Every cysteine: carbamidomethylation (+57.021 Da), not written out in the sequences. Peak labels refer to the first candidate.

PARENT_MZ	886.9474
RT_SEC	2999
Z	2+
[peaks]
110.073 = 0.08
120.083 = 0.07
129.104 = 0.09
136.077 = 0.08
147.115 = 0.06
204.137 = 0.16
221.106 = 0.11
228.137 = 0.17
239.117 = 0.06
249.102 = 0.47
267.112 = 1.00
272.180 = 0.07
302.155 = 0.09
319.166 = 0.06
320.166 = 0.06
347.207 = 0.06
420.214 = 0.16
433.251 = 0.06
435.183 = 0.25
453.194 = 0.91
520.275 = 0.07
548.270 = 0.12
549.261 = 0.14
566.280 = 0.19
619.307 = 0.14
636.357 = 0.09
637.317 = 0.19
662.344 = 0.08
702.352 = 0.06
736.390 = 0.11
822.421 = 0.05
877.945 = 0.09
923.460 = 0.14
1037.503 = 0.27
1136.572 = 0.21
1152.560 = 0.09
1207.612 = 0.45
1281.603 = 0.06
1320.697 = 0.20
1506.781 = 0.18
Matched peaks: imm. H 110.073, imm. F 120.083, y1-18 129.104, y1 147.115, y2 204.137, a2 239.117, b2-18 249.102, b2 267.112, y3 319.166, y4 420.214, b3-18 435.183, b3 453.194, b4-18 548.270, y5 549.261, b4 566.280, b5-18 619.307, b5 637.317, y6 662.344, b6 736.390, y15^2 822.421, p-18^2 877.945, y9 923.460, y10 1037.503, y11 1136.572, y12 1207.612, y13 1320.697, y14 1506.781
Suggested sequence: EHWIAVNGGFLETDGK
Confidence: near certain
Modifications: none; Theoretical neutral mass: 1771.8529 Da; Error: +15.4 ppm; Intensity explained: 85%; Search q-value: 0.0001; Precursor neutral mass: 1771.880 Da

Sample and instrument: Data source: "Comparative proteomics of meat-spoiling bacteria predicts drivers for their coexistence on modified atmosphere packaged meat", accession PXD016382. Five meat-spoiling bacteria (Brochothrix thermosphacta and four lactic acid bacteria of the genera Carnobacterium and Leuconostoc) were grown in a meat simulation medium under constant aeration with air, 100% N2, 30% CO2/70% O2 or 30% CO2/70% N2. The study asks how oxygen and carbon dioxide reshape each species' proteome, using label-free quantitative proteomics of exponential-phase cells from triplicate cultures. Experimental condition: material: bacterial cells; medium: meat simulation medium; time: exponential growth phase. Digested with trypsin. Acquired on Q Exactive HF-X with HCD.